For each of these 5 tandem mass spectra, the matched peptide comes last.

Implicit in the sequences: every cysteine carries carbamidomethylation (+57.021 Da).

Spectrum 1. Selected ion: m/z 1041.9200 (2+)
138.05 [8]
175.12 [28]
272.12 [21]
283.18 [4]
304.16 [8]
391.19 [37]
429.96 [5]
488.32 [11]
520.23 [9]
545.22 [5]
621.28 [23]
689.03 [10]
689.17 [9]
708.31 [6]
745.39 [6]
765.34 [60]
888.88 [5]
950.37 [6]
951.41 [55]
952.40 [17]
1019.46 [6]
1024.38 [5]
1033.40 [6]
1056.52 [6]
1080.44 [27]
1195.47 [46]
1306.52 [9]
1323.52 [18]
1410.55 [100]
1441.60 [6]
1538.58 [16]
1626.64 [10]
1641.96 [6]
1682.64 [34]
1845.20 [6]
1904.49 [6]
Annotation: y1 (175.12), y2 (304.16), y3 (391.19), y4 (520.23), y5 (621.28), y6 (708.31), y7 (765.34), y9 (951.41), y10 (1080.44), y11 (1195.47), y12 (1323.52), y13 (1410.55), y16 (1682.64), b3 (272.12), b6 (545.22), y12-17 (1306.52), precursor-17^2 (1033.40)
Leading candidate: GDVEGSQSQDEGEGSTESER
Chance of being right: 0.99
Runners-up: none in contention
Precursor error: -0.1 ppm | Organism: Gallus gallus

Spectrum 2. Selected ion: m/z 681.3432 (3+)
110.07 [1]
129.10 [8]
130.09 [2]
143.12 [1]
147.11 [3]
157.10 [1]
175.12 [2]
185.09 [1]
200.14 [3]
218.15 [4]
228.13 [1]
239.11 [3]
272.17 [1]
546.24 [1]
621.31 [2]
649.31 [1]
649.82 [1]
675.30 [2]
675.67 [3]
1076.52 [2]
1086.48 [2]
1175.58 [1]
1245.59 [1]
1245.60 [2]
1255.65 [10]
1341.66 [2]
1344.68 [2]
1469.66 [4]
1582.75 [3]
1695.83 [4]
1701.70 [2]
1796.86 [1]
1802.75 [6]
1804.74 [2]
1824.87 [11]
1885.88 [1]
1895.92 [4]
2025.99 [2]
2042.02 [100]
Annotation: y1 (147.11), y2 (218.15), b10^2 (649.31), b12 (1469.66), b13 (1582.75), b14 (1695.83), b15 (1824.87), b16 (1895.92), y1-18 (129.10), y1-17 (130.09), y2-18 (200.14), precursor-17^3 (675.67), precursor (2042.02)
Leading candidate: RPREEKEQEDGDLLEAK
Chance of being right: 0.90
Runners-up: none in contention
Precursor error: +0.1 ppm | Organism: Gallus gallus

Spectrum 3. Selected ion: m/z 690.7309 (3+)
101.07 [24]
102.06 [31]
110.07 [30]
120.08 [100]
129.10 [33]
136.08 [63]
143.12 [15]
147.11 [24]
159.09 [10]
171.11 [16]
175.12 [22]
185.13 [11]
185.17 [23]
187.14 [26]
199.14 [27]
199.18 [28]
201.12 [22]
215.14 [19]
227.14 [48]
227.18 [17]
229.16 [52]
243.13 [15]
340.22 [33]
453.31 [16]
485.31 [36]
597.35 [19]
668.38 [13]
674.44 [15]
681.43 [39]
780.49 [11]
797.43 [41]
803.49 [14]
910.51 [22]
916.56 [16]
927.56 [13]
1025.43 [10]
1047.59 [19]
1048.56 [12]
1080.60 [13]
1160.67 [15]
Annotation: y1 (175.12), y5 (597.35), y6 (668.38), y7 (797.43), y8 (910.51), y10 (1080.60), b11 (1047.59), b12 (1160.67), immonium E (102.06), immonium H (110.07)
Leading candidate: GRPLGPEAVLGLLEASVVHR
Chance of being right: 0.90
Runners-up: none in contention
Precursor error: -1.8 ppm | Organism: Gallus gallus

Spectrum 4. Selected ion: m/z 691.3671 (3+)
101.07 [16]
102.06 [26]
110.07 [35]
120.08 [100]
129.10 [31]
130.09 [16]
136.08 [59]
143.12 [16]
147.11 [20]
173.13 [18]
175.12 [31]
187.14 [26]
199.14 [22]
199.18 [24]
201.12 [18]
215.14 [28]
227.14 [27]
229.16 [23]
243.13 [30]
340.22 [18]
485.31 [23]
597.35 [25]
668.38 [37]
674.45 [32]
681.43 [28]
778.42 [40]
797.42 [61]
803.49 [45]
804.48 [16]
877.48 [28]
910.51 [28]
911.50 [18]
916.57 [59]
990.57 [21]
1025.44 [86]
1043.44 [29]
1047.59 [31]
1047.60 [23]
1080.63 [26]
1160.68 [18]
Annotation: y1 (147.11), y3^2 (187.14), y6 (674.45), y7 (803.49), y8 (916.57), b9 (1043.44), y1-18 (129.10), y1-17 (130.09), b9-18 (1025.44), a1 (102.06), immonium H (110.07)
Leading candidate: ESHVESCLTLLEITSLLK
Chance of being right: 0.90
Runners-up: none in contention
Precursor error: -3.7 ppm | Organism: Gallus gallus

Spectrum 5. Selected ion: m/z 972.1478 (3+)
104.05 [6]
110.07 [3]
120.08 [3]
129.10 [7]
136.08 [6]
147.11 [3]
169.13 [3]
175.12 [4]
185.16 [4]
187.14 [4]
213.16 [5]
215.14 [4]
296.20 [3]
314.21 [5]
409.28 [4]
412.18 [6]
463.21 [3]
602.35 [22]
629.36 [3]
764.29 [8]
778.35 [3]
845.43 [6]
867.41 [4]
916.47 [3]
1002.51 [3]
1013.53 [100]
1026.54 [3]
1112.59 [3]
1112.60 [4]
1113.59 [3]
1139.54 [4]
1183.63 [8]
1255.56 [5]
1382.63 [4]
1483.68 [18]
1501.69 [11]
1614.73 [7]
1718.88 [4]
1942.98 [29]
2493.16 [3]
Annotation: y1 (147.11), y6 (602.35), y9 (845.43), y10 (916.47), y11 (1013.53), y12 (1112.60), y13 (1183.63), b2 (213.16), b3 (314.21), b15 (1501.69), y1-18 (129.10), b3-18 (296.20), b4-18 (409.28), b14-18 (1382.63), b15-18 (1483.68), b16-18 (1614.73), a2 (185.16), internal TI-28 (187.14), internal TI (215.14), internal PAGAD (412.18), immonium M (104.05)
Leading candidate: IVTISDPNNAGCSATMVAVPAGADPSTVAK
Chance of being right: 0.90
Runners-up: none in contention
Precursor error: +0.1 ppm | Organism: Gallus gallus

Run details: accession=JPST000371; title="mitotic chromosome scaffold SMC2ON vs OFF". The sample was taken from Gallus gallus. The study compares the protein composition of mitotic chromosome scaffolds from chicken cells with the condensin subunit SMC2 switched on or off. It uses SILAC labelling so that both conditions are mixed and quantified within the same runs. Enzyme: trypsin. Acquisition was done on LTQ Orbitrap Velos.